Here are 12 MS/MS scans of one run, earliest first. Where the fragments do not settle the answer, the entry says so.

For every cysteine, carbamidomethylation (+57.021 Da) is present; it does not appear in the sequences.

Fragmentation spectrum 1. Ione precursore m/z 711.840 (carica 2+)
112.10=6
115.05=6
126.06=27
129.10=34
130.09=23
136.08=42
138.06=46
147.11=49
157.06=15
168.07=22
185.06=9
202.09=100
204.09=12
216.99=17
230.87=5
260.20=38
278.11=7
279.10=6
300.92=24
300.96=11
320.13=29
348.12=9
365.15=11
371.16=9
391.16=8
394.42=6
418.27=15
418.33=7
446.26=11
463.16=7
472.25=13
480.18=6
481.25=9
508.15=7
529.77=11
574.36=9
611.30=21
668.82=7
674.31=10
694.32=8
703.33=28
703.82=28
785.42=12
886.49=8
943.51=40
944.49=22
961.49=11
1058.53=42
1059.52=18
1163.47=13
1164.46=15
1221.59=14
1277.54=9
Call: SNYDGTND(-h2o)KGEIK [80%]; else SNYDGT(-h2o)NDKGEIK [5%]
Fragment matches (first sequence):
129.10	y1-H2O
130.09	y1-NH3
136.08	imm. Y
147.11	y1
185.06	b2-NH3
202.09	b2
260.20	y2
279.10	internal YD
348.12	b3-NH3
365.15	b3
446.26	y4
463.16	b4-NH3
472.25	y9^2+
480.18	b4
529.77	y10^2+
574.36	y5
611.30	y11^2+
703.33	parent-NH3^2+
785.42	y7
943.51	y9
1058.53	y10
1163.47	b11
1221.59	y11

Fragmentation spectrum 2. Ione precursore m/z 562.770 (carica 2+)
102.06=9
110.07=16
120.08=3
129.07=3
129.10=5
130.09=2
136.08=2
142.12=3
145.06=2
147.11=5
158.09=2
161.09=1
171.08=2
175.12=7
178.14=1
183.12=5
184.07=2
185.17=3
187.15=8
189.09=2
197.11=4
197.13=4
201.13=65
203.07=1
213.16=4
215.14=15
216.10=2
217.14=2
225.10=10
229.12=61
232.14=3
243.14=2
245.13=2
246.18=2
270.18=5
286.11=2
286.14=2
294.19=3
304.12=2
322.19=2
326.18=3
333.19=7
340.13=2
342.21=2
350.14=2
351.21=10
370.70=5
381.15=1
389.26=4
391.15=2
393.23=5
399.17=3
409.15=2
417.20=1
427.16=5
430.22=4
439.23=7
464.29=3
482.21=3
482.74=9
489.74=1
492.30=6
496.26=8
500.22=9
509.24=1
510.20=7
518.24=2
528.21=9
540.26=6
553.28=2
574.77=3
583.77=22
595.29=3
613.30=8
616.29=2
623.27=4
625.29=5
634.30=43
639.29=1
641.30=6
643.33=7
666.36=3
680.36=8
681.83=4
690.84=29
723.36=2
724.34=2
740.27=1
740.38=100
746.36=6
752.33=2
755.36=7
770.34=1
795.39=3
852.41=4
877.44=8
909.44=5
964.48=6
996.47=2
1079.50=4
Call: AGSGGN(deam)GMVAFR [90%]
Fragment matches:
120.08	imm. F
129.07	b2
158.09	y1-NH3
175.12	y1
216.10	b3
322.19	y2
393.23	y3
427.16	b6-H2O
489.74	y10-H2O^2+
492.30	y4
518.24	y11-H2O^2+
680.36	y6
795.39	y7
852.41	y8
909.44	y9
996.47	y10

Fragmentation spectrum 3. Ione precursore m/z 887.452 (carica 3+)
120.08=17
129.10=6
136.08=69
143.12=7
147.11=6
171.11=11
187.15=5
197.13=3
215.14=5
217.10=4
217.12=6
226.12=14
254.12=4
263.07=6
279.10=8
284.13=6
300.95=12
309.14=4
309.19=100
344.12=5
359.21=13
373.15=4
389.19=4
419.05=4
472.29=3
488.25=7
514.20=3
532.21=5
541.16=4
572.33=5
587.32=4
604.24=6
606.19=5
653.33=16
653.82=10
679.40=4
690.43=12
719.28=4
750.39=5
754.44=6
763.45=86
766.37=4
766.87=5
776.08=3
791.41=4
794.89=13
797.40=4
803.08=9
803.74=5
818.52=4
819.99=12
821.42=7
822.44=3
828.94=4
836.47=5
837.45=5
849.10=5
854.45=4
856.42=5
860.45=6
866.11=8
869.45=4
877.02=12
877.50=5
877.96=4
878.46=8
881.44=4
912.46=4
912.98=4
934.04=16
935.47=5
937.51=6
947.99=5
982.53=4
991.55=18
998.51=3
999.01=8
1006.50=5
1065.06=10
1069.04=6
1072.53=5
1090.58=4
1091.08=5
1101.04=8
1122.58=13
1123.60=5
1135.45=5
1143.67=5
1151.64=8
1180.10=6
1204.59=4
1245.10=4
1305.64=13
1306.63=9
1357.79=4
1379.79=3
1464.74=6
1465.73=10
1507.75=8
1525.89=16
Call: N(-nh3)GVYDM(ox)DNNIPATITSHKPGYLIK [70%]
Fragment matches:
129.10	y1-H2O
136.08	imm. Y
147.11	y1
187.15	y3^2+
226.12	a3
254.12	b3
344.12	internal DNN
514.20	b5-H2O
532.21	b5
572.33	y10^2+
679.40	y12^2+
690.43	y6
754.44	y14-H2O^2+
763.45	y14^2+
803.08	y21^3+
818.52	y7
819.99	y15^2+
866.11	parent-CH4SO^3+
877.02	y16^2+
881.44	parent-H2O^3+
934.04	y17^2+
982.53	y18-H2O^2+
991.55	y18^2+
1065.06	y19^2+
1090.58	y20-CH4SO^2+
1091.08	y20-CH4SO^2+ 13C
1122.58	y20^2+
1135.45	b10
1143.67	y10
1357.79	y12
1525.89	y14

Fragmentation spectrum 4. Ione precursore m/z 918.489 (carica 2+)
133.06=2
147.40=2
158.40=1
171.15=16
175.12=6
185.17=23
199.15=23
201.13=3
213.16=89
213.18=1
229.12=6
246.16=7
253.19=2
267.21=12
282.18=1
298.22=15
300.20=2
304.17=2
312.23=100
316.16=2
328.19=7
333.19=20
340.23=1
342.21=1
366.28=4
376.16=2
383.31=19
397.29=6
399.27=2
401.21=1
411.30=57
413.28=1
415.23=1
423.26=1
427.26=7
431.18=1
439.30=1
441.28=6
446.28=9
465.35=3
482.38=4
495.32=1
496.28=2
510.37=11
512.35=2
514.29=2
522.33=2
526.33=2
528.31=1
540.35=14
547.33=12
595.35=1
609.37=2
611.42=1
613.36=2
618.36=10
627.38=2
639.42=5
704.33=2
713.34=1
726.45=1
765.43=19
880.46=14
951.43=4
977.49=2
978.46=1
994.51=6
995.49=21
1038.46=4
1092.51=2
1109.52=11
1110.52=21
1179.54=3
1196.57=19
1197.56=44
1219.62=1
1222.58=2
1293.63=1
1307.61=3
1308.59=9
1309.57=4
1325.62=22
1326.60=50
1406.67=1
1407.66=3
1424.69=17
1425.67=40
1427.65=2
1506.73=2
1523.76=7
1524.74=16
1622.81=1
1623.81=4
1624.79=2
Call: VLVVVESDN(deam)DFATLSAR [99%]
Fragment matches:
171.15	internal VV-CO
175.12	y1
185.17	a2
199.15	internal VV
201.13	internal LS
213.16	b2
229.12	internal VE
246.16	y2
298.22	internal VVV
312.23	b3
316.16	internal VES
328.19	internal VVE
333.19	y3
383.31	a4
411.30	b4
415.23	internal VVES
427.26	internal VVVE
431.18	internal VESD
446.28	y4
482.38	a5
510.37	b5
547.33	y5
611.42	a6
618.36	y6
639.42	b6
704.33	y13-H2O^2+
713.34	y13^2+
726.45	b7
765.43	y7
880.46	y8
977.49	y9-H2O
978.46	y9-NH3
995.49	y9
1092.51	y10-H2O
1110.52	y10
1179.54	y11-H2O
1197.56	y11
1308.59	y12-H2O
1309.57	y12-NH3
1326.60	y12
1407.66	y13-H2O
1425.67	y13
1506.73	y14-H2O
1524.74	y14
1623.81	y15

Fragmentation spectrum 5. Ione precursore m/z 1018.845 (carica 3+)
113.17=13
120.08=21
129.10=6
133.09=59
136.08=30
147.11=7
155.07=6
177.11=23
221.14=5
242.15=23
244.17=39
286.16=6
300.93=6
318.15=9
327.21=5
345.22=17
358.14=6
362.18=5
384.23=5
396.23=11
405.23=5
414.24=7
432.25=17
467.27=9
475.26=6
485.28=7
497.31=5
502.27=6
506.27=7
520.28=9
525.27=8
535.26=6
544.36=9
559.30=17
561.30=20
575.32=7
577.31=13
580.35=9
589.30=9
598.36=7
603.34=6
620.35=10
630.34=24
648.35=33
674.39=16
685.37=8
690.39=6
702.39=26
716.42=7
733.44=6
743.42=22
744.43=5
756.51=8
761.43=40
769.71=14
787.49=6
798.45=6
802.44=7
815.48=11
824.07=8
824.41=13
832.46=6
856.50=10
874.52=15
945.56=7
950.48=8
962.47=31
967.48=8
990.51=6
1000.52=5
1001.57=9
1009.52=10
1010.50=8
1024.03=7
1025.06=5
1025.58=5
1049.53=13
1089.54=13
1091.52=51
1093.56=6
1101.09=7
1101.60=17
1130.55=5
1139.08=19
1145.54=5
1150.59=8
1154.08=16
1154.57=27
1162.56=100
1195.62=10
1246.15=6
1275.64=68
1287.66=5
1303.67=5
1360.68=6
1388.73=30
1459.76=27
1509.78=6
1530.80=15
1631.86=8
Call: STFNNTIVMITDAHGNAISW(ox)SSAGALGFR [35%]
Fragment matches:
120.08	imm. F
318.15	b3-H2O
525.27	y10-H2O^2+
603.34	y6-NH3
620.35	y6
967.48	y19^2+
1024.03	y20^2+
1049.53	y10-H2O
1089.54	y21^2+
1130.55	y22-NH3^2+
1139.08	y22^2+
1154.57	y11
1195.62	y23^2+
1246.15	y24^2+
1509.78	y15

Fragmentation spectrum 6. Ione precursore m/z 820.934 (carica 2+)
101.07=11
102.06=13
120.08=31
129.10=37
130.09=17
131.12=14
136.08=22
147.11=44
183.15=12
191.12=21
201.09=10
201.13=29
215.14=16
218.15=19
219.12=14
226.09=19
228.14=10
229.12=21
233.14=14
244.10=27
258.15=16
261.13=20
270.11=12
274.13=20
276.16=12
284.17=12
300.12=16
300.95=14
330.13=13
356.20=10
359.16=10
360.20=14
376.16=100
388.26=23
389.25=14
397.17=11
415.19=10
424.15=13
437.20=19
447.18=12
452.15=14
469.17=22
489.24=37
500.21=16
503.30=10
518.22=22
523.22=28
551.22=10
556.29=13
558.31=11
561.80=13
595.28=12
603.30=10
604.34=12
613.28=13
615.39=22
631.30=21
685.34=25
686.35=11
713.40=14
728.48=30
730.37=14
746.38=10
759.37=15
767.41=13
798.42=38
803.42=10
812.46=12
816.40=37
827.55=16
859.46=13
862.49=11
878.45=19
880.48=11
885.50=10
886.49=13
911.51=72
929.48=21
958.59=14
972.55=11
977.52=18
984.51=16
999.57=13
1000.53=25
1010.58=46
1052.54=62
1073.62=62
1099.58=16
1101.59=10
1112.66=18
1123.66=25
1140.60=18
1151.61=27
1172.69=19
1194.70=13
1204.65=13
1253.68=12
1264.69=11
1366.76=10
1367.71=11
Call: STEEALVLLENSAHK [90%]
Fragment matches:
102.06	imm. E
129.10	y1-H2O
130.09	y1-NH3
147.11	y1
284.17	y2
300.12	b3-H2O
330.13	internal EEA
447.18	b4
500.21	b5-H2O
518.22	b5
556.29	y5
613.28	b6-H2O
631.30	b6
685.34	y6
730.37	b7
798.42	y7
911.51	y8
1010.58	y9
1123.66	y10
1194.70	y11

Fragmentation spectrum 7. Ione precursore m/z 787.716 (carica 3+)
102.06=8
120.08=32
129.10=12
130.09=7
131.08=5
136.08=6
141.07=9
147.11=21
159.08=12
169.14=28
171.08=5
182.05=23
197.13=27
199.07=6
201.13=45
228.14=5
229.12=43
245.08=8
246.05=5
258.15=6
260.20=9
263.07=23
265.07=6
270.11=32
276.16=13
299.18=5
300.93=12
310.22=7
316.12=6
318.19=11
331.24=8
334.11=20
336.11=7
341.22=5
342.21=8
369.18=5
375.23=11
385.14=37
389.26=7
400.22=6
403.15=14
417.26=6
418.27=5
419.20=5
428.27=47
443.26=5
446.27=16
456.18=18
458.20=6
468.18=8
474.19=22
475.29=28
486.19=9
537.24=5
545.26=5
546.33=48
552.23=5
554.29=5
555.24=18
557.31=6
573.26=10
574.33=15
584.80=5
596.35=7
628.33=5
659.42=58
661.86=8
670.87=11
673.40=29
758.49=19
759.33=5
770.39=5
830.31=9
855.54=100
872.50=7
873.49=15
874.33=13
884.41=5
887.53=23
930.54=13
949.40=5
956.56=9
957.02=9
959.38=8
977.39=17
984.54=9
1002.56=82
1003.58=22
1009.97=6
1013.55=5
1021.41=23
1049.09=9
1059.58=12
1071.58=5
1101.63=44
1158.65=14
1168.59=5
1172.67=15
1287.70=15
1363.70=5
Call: DLLTEYDFPGDDTPVIAGSALK with an aluminium ion in place of three protons (+23.958 Da); the site is not settled [90%]
Fragment matches:
120.08	imm. F
129.10	y1-H2O
130.09	y1-NH3
136.08	imm. Y
147.11	y1
201.13	a2
229.12	b2
260.20	y2
270.11	internal PGD
310.22	internal PVI
331.24	y3
341.22	internal VIAG
342.21	b3
385.14	internal PGDD
418.27	y4
428.27	y9^2+
443.26	b4
475.29	y5
486.19	internal PGDDT
546.33	y6
659.42	y7
661.86	y14-H2O^2+
670.87	y14^2+
758.49	y8
759.33	b6
855.54	y9
1021.41	b8

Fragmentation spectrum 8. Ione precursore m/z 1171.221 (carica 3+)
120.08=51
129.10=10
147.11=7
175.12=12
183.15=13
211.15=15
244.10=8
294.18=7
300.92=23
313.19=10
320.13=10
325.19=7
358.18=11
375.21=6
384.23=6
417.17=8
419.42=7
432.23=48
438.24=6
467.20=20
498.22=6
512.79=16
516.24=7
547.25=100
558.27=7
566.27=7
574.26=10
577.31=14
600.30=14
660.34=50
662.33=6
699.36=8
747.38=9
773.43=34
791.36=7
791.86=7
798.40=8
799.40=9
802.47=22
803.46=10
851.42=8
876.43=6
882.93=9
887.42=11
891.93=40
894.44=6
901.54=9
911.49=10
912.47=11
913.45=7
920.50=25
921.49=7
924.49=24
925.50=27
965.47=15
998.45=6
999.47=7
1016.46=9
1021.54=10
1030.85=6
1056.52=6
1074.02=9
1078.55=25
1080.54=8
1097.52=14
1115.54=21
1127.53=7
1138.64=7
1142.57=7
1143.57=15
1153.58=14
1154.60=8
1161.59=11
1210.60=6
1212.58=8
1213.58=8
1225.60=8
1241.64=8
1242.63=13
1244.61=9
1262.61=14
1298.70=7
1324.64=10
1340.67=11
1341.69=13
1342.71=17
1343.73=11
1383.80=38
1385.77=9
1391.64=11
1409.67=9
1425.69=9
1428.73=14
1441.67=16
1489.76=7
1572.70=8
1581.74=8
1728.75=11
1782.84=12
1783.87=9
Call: ETGEVKDQEVFFGDFPLM(ox)TDMGTFIIN(deam)GAER as its M+1 isotope [90%]
Fragment matches:
120.08	imm. F
175.12	y1
183.15	internal PL-CO
211.15	internal PL
244.10	internal DQ
320.13	internal FGD
358.18	y3-NH3
375.21	y3
417.17	b4
432.23	y4
467.20	internal FFGD
498.22	b5-H2O
516.24	b5
547.25	y5
558.27	b10^2+
574.26	internal PLM(ox)TD
660.34	y6
773.43	y7
791.36	b14^2+
791.86	b14^2+ 13C
882.93	y16-H2O^2+
887.42	b8
891.93	y16^2+
913.45	b16^2+
920.50	y8
965.47	y17^2+
998.45	b9-H2O
1016.46	b9
1021.54	y9
1078.55	y10
1097.52	b10-H2O
1115.54	b10
1244.61	b11-H2O
1262.61	b11
1324.64	y12
1391.64	b12-H2O
1409.67	b12
1425.69	y13
1572.70	y14
1581.74	b14
1728.75	b15
1782.84	y16

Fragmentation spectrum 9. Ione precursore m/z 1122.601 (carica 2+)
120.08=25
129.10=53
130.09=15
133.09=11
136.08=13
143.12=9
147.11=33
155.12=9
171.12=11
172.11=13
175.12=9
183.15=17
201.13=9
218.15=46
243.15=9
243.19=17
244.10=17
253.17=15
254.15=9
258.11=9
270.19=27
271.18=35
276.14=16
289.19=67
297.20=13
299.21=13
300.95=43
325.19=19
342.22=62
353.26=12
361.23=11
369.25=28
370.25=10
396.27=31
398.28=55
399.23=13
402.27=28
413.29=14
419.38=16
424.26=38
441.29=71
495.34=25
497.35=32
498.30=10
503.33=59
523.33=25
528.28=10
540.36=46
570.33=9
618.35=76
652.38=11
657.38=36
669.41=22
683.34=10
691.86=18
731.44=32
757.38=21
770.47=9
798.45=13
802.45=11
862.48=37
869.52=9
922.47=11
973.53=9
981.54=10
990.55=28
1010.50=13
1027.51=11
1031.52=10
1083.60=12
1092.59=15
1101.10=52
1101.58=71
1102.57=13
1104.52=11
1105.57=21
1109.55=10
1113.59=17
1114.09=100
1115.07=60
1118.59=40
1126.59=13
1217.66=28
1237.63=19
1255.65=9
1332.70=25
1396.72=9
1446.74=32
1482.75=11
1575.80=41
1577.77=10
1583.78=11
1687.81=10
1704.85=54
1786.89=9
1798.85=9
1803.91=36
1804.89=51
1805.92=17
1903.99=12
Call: (carb)-KVAVVEENDVQQMIDTLAAK [90%]
Fragment matches:
129.10	y1-H2O
130.09	y1-NH3
143.12	internal VA-CO
147.11	y1
171.12	internal VA
172.11	b1
201.13	y2-NH3
218.15	y2
243.19	a2
244.10	internal EN
253.17	b2-H2O
254.15	b2-NH3
270.19	internal VAV
271.18	b2
289.19	y3
325.19	b3-NH3
342.22	b3
369.25	internal VAVV
399.23	internal AVVE
402.27	y4
413.29	a4
424.26	b4-NH3
441.29	b4
503.33	y5
523.33	b5-NH3
540.36	b5
618.35	y6
652.38	b6-NH3
669.41	b6
683.34	b12-NH3^2+
691.86	b12^2+
731.44	y7
757.38	b13^2+
798.45	b7
862.48	y8
973.53	y9-NH3
990.55	y9
1010.50	b9-NH3
1027.51	b9
1101.58	y10-NH3
1109.55	b10-NH3
1113.59	parent-H2O^2+
1114.09	parent-NH3^2+
1118.59	y10
1126.59	b10
1217.66	y11
1237.63	b11-NH3
1332.70	y12
1446.74	y13
1575.80	y14
1687.81	y15-NH3
1704.85	y15
1786.89	y16-NH3
1803.91	y16

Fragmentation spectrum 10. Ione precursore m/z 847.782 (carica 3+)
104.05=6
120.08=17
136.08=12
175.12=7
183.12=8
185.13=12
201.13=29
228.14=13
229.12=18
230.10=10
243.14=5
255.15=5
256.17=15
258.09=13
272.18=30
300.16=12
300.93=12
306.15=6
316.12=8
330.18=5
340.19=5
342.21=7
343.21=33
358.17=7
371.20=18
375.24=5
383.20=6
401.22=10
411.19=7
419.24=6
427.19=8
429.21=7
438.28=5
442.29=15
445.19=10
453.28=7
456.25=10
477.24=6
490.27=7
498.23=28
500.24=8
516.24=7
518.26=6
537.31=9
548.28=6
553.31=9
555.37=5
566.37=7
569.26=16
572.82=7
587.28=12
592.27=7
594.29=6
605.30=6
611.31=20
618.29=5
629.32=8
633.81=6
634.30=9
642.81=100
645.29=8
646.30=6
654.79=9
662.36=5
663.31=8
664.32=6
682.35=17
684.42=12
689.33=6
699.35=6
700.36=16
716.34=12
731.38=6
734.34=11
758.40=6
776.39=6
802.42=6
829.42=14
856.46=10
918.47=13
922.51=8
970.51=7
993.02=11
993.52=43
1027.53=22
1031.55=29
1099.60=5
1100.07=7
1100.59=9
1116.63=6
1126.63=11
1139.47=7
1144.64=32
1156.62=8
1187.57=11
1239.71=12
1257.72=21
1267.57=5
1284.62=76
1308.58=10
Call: EVLNVPELILIPCGNGDEIVAPR, carrying an aluminium ion in place of three protons (+23.958 Da) at an undetermined site [90%]
Fragment matches:
175.12	y1
201.13	a2
228.14	internal LN
229.12	b2
230.10	internal PC-CO
243.14	internal EI
255.15	y2-NH3
258.09	internal PC
272.18	y2
342.21	b3
343.21	y3
358.17	internal DEI
442.29	y4
456.25	b4
477.24	y9-NH3^2+
537.31	b5-H2O
555.37	y5
594.29	y11^2+
633.81	y12-H2O^2+
634.30	y12-NH3^2+
642.81	y12^2+
684.42	y6
699.35	y13^2+
856.46	y8
918.47	b8
970.51	y9
1027.53	y10
1031.55	b9
1126.63	b10-H2O
1144.64	b10
1187.57	y11
1239.71	b11-H2O
1257.72	b11
1284.62	y12

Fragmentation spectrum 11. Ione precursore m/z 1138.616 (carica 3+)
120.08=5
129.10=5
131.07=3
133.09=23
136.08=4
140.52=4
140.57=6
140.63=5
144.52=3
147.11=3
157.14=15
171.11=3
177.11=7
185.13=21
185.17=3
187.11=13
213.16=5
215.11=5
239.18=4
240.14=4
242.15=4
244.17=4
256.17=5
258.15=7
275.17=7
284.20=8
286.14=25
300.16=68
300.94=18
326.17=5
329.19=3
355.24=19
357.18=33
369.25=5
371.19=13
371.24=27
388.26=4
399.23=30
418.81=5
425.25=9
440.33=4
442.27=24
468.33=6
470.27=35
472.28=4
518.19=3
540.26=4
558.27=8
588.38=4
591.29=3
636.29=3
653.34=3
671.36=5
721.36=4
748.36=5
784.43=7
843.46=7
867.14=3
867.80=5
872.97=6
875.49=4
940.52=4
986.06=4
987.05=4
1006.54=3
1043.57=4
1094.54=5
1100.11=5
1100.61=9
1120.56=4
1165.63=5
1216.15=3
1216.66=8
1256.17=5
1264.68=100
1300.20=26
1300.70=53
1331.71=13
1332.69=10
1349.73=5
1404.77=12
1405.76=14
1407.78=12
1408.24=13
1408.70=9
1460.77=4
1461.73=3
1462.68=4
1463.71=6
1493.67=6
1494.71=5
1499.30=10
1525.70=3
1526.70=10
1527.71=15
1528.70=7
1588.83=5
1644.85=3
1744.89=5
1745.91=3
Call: EGGRLADVAPTM(ox)LDLLGVEKPVEMTGESLIQK as its M+1 isotope [85%]; else EGGRLADVAP(ox)TMLDLLGVEKPVEMTGESLIQK as its M+1 isotope [5%]
Fragment matches (first sequence):
129.10	y1-H2O
147.11	y1
258.15	y2-NH3
275.17	y2
371.24	y3-NH3
388.26	y3
588.38	y5
872.97	y16^2+
875.49	y8
986.06	y18^2+
1006.54	y9
1043.57	y19^2+
1100.11	y20^2+
1100.61	y20^2+ 13C
1216.66	y11-H2O
1331.71	y12
1588.83	y14

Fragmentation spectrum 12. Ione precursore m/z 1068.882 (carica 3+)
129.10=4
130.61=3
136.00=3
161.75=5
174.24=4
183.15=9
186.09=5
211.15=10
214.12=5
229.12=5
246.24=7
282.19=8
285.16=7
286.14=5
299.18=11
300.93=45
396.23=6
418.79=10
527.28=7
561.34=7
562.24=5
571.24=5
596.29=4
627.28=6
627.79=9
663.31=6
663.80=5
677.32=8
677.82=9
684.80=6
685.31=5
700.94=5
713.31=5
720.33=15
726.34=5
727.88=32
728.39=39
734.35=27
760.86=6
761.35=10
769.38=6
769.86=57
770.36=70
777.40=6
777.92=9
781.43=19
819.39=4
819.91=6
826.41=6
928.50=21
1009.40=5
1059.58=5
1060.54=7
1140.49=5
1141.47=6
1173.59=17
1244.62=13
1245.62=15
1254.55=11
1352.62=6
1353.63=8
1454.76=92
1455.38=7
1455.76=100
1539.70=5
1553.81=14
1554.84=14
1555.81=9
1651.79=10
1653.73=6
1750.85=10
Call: VEGMEAHGN(deam)SQIVNAIVPLANMFGYATTLR [70%]; else VEGMEAHGNSQ(deam)IVNAIVPLANMFGYATTLR [10%]
Fragment matches (first sequence):
229.12	b2
282.19	internal PLA
285.16	internal VNA
286.14	b3
299.18	internal NAI
396.23	internal PLAN
561.34	y5
562.24	b11-H2O^2+
571.24	b11^2+
627.79	b12^2+
677.32	b13^2+
677.82	b13^2+ 13C
727.88	y13^2+
728.39	y13^2+ 13C
734.35	b14^2+
760.86	b15-H2O^2+
761.35	b15-NH3^2+
769.86	b15^2+
770.36	b15^2+ 13C
781.43	y7
826.41	b16^2+
928.50	y8
1141.47	b11
1173.59	y10
1244.62	y11
1245.62	y11 13C
1254.55	b12
1353.63	b13
1454.76	y13
1455.76	y13 13C
1553.81	y14
1651.79	b16
1750.85	b17

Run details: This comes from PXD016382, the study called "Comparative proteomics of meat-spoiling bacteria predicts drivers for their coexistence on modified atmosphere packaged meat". Experimental condition: material: bacterial cells; medium: meat simulation medium; time: exponential growth phase. The digestion used trypsin. Precursors were fragmented using HCD; instrument: Q Exactive HF-X.